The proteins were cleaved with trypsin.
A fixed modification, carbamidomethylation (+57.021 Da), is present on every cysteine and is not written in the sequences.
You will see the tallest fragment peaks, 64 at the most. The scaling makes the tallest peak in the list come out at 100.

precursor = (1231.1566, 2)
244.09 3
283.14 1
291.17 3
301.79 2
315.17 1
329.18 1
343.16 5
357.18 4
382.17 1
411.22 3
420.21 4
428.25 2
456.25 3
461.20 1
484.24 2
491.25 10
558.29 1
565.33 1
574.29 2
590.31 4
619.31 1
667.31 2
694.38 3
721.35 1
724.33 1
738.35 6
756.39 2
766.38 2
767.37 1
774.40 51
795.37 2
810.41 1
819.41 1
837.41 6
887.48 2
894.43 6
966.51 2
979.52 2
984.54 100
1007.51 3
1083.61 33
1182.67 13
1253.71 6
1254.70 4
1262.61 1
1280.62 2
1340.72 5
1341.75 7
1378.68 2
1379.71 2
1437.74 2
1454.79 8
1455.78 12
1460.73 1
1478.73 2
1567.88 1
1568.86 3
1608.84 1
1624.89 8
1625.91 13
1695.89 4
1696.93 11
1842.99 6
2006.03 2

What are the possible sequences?
VGGEIYFAGLNSAVVPLPSVAEGSK
Certainty: 99%

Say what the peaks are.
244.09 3 [int. GGE]
283.14 1 [n/a]
291.17 3 [y(3)]
301.79 2 [n/a]
315.17 1 [a(4)]
329.18 1 [n/a]
343.16 5 [b(4)]
357.18 4 [int. GGEI]
382.17 1 [int. YFA]
411.22 3 [n/a]
420.21 4 [y(4)]
428.25 2 [a(5)]
456.25 3 [b(5)]
461.20 1 [n/a]
484.24 2 [int. PSVAE]
491.25 10 [y(5)]
558.29 1 [n/a]
565.33 1 [int. PLPSVA]
574.29 2 [n/a]
590.31 4 [y(6)]
619.31 1 [b(6)]
667.31 2 [n/a]
694.38 3 [n/a]
721.35 1 [n/a]
724.33 1 [n/a]
738.35 6 [n/a]
756.39 2 [y(8)-H2O]
766.38 2 [b(7)]
767.37 1 [n/a]
774.40 51 [y(8)]
795.37 2 [n/a]
810.41 1 [n/a]
819.41 1 [n/a]
837.41 6 [b(8)]
887.48 2 [y(9)]
894.43 6 [b(9)]
966.51 2 [y(10)-H2O]
979.52 2 [a(10)]
984.54 100 [y(10)]
1007.51 3 [b(10)]
1083.61 33 [y(11)]
1182.67 13 [y(12)]
1253.71 6 [y(13)]
1254.70 4 [n/a]
1262.61 1 [b(13)-NH3]
1280.62 2 [n/a]
1340.72 5 [n/a]
1341.75 7 [n/a]
1378.68 2 [n/a]
1379.71 2 [n/a]
1437.74 2 [y(15)-NH3]
1454.79 8 [y(15)]
1455.78 12 [n/a]
1460.73 1 [b(15)-NH3]
1478.73 2 [n/a]
1567.88 1 [y(16)]
1568.86 3 [n/a]
1608.84 1 [n/a]
1624.89 8 [y(17)]
1625.91 13 [n/a]
1695.89 4 [n/a]
1696.93 11 [n/a]
1842.99 6 [y(19)]
2006.03 2 [n/a]

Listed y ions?
y3, y4, y5, y6, y8, y9, y10, y11, y12, y13, y15, y16, y17 and y19.